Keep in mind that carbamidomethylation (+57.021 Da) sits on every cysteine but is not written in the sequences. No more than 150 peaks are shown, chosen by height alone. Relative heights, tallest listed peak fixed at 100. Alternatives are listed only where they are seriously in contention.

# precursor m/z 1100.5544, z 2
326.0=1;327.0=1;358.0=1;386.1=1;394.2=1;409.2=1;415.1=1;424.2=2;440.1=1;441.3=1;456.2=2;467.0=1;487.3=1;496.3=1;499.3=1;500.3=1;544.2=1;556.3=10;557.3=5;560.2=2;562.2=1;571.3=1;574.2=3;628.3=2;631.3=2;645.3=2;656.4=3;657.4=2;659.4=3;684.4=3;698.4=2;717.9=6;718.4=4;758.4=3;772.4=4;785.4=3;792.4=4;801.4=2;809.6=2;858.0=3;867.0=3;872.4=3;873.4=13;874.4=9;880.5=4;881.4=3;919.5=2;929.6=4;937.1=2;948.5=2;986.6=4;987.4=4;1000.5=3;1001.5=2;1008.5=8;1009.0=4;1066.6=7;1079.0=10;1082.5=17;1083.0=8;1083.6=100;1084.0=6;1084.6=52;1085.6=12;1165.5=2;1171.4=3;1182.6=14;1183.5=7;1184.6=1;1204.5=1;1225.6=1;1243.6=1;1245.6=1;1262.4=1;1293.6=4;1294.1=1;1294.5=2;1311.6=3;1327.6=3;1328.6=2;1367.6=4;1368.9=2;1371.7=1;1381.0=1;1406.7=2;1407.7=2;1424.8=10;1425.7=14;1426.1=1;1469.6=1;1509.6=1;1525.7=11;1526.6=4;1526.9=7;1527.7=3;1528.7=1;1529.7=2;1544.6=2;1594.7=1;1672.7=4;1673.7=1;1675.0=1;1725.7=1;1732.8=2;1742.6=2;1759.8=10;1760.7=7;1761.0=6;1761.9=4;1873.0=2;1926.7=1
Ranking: {"GQAAISFTGGQVPITTDSAHNK": "firm"}
Formula: C94H150N28O33 | Mass error: +1.0 ppm | Share of listed intensity explained: 46% | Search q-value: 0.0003 | Neutral mass: 2199.094 Da | Stretches of unproven order: G1-I5, G10-Q11, T16-D17, S18-K22
Ions assigned: 556.3 = y5 | 557.3 = y5 M+1 | 684.4 = y13++ | 758.4 = b8-H2O | 772.4 = y7 | 872.4 = b10-H2O | 873.4 = y8 or b10-NH3 | 880.5 = y17++ | 986.6 = y9 | 1000.5 = b11-H2O | 1066.6 = y10-NH3 | 1083.6 = y10 | 1182.6 = y11 | 1183.5 = y11 M+1 | 1293.6 = y12-NH3 | 1327.6 = b14 | 1328.6 = b14 M+1 | 1367.6 = y13 | 1406.7 = y14-H2O | 1424.8 = y14 | 1525.7 = y15 | 1526.6 = y15 M+1 | 1672.7 = y16 | 1673.7 = y16 M+1 | 1759.8 = y17 | 1760.7 = y17 M+1

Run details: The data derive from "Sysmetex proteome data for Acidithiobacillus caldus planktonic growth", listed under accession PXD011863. The sample comes from Acidithiobacillus caldus. Recorded for this sample: material: planktonic cells. Digested with trypsin. MS/MS acquired on LTQ Orbitrap Elite. Low-resolution MS/MS; allow 0.5 m/z on fragment masses.